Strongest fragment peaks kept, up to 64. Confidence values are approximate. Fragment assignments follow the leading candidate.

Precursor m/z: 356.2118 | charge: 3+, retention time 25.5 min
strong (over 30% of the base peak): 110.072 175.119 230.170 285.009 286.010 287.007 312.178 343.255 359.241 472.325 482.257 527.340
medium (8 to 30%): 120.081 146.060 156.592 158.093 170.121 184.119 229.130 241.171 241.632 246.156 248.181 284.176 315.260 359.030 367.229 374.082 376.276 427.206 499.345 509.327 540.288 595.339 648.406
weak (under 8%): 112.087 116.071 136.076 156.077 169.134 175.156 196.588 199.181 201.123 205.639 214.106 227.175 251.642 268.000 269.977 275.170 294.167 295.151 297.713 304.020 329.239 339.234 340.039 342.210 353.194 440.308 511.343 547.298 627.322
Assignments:
* 175.119 = y_1+
* 312.178 = y_2+
* 156.592 = y_2++
* 427.206 = y_3+
* 214.106 = y_3++
* 540.288 = y_4+
* 627.322 = y_5+
* 343.255 = b_1+
* 440.308 = b_2+
* 527.340 = b_3+
* 158.093 = y_1-NH3+
* 294.167 = y_2-H2O+
* 295.151 = y_2-NH3+
* 509.327 = b_3-H2O+
* 315.260 = a_1+
* 499.345 = a_3+
* 201.123 = internal SL
* 110.072 = imm. H
* 112.087 = imm. R-NH3
* 230.170 = whole tag
Match: [TMT6plex]-LPSLDHR - 99%
Molecular formula: C44[13C]4H80N13[15N]O13; Error: +0.2 ppm; Backbone bonds with an ion: 6 of 6; Neutral mass: 1065.614 Da

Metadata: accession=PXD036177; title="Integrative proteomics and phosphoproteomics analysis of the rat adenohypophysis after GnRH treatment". The sample was sourced from Rattus norvegicus. Recorded for this sample: material: adenohypophysis; multiplexed conditions: negative control and GnRH (gonadorelin) treated. Protein cleavage by trypsin. How were the spectra acquired? On Q Exactive HF, using HCD.